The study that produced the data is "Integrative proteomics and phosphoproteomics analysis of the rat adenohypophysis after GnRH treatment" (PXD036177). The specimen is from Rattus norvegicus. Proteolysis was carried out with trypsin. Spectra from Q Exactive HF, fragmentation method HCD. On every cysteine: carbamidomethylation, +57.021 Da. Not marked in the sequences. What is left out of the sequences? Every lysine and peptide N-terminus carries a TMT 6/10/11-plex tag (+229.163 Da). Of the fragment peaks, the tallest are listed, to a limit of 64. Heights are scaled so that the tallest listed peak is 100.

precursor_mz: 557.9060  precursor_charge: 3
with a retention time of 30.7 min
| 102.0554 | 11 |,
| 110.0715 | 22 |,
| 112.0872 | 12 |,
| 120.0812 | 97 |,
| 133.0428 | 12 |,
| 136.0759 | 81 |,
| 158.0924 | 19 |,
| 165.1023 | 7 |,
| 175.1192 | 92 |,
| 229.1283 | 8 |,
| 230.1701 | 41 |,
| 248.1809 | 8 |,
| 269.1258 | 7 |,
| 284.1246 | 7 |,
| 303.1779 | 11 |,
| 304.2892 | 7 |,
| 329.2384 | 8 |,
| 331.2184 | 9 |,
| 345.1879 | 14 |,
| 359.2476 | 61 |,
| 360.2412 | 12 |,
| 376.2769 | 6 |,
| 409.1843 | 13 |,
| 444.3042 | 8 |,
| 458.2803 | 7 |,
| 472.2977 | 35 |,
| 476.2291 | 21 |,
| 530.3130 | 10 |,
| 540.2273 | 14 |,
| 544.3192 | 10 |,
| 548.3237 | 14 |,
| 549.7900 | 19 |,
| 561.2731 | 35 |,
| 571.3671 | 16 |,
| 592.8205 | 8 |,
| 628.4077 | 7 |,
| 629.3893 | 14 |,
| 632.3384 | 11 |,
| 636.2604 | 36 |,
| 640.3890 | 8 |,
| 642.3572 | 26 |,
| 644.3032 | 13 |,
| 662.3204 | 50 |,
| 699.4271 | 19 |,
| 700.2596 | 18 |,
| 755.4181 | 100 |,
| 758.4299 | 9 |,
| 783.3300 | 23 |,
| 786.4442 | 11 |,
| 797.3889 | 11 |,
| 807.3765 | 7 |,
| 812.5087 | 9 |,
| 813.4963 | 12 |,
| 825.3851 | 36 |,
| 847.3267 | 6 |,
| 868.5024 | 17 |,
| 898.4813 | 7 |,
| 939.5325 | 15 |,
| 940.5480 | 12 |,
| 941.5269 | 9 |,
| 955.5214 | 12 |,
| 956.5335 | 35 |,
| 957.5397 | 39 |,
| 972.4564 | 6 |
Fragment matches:
y1	175.1192
y3	409.1843
y4	540.2273
y5	700.2596
y6	847.3267
b3	561.2731
b4	662.3204
b5	825.3851
b6	972.4564
y1-NH3	158.0924
y3-CH4SO	345.1879
y4-CH4SO	476.2291
y5-CH4SO	636.2604
y6-CH4SO	783.3300
b4-H2O	644.3032
b5-H2O	807.3765
a1	331.2184
a5	797.3889
imm(E)	102.0554
imm(R-NH3)	112.0872
imm(F)	120.0812
imm(C(cam))	133.0428
imm(Y)	136.0759
intact tag	230.1701
Likeliest peptide: ESDTYFCMSM[Oxidation]R (confidence 0.85); or ESDTYFCM[Oxidation]SMR (confidence 0.10)
Chemical formula: C66[13C]4H107N16[15N]O24S3; Error: +1.2 ppm; Share of listed intensity explained: 51%; Cleavages seen: 7 of 10; Precursor neutral mass: 1670.696 Da